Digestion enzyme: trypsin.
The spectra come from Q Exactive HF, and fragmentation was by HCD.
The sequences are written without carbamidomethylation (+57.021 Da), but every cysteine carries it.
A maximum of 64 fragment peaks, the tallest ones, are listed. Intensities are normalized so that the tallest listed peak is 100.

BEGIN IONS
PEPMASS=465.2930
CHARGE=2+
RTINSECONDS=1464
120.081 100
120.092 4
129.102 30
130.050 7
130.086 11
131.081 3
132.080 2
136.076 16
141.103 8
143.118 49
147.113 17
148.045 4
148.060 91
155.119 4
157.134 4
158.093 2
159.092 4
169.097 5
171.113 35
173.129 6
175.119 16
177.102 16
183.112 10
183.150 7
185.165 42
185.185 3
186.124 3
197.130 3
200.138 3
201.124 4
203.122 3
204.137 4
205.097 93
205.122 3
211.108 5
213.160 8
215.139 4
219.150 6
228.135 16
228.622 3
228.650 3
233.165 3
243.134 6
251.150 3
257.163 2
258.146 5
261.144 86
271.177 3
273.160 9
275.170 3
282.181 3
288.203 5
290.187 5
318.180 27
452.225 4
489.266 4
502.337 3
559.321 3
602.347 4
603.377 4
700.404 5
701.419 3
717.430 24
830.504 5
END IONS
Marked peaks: y1 at 175.12; y2 at 288.20; y4 at 502.34; y5 at 603.38; y6 at 717.43; y7 at 830.50; b2 at 213.16; y1-NH3 at 158.09; y2-NH3 at 271.18; y6-NH3 at 700.40; a2 at 185.17
Leading candidate: VLNTTLIR, 90%
Modified residues: none
Calculated monoisotopic mass: 928.5706 Da
Precursor mass error: +0.9 ppm
Matched intensity: 14%
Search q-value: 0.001
Order taken from the database: T5-L6